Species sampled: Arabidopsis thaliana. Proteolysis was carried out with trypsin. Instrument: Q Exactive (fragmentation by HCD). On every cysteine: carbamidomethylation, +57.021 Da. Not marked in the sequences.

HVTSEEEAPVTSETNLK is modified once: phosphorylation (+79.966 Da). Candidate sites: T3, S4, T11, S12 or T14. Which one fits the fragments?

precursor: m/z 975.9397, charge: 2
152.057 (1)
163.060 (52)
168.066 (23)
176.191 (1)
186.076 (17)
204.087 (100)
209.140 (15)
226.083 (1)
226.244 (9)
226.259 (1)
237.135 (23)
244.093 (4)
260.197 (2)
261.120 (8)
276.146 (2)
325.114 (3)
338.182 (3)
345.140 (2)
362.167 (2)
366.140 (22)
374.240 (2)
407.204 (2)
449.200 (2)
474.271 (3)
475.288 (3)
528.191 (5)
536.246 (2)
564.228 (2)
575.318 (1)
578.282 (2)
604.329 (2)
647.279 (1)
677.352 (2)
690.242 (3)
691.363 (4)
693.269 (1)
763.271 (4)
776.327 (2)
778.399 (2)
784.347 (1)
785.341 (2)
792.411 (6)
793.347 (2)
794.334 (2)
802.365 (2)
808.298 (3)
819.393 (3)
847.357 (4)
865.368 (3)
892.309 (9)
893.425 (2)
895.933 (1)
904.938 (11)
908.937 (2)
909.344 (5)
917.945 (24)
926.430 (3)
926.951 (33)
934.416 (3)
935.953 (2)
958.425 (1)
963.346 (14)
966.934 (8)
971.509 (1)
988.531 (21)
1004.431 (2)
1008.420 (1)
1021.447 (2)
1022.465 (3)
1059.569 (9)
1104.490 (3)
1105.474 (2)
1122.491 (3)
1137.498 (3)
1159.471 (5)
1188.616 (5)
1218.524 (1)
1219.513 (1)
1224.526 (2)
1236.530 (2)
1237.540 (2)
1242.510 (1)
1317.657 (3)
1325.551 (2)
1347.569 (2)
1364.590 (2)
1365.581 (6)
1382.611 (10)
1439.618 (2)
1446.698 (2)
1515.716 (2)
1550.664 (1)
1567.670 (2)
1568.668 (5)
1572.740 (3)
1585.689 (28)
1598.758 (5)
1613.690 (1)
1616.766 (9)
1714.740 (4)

The peptide is HVTS[Phospho]EEEAPVTSETNLK; the site is S4. Ion evidence (b3 at 338.182 and y14 at 1613.690) fits S4, not T3. S4, not T11, is consistent with b8 at 963.346, y9 at 988.531 and y10 at 1059.569. Putting the modification on S4 matches b8 at 963.346, y9 at 988.531 and y10 at 1059.569; putting it on S12 does not.

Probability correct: 99%
Identified fragments: y2 at 260.197; y3 at 374.240; y4 at 475.288; y5 at 604.329; y6 at 691.363; y7 at 792.411; y9 at 988.531; y10 at 1059.569; y11 at 1188.616; y12 at 1317.657; y13 at 1446.698; y14 at 1613.690; y15 at 1714.740; b2 at 237.135; b3 at 338.182; b6 at 763.271; b7 at 892.309; b8 at 963.346; b10 at 1159.471; y9-NH3 at 971.509; y14-H3PO4 at 1515.716; y15-H3PO4 at 1616.766; b4-H3PO4 at 407.204; b5-H3PO4 at 536.246; b7-H3PO4 at 794.334; b8-H3PO4 at 865.368; b11-H2O at 1242.510; a2 at 209.140; precursor-H3PO4 2+ at 926.951; precursor-H2O 2+ at 966.934; int. ETN at 345.140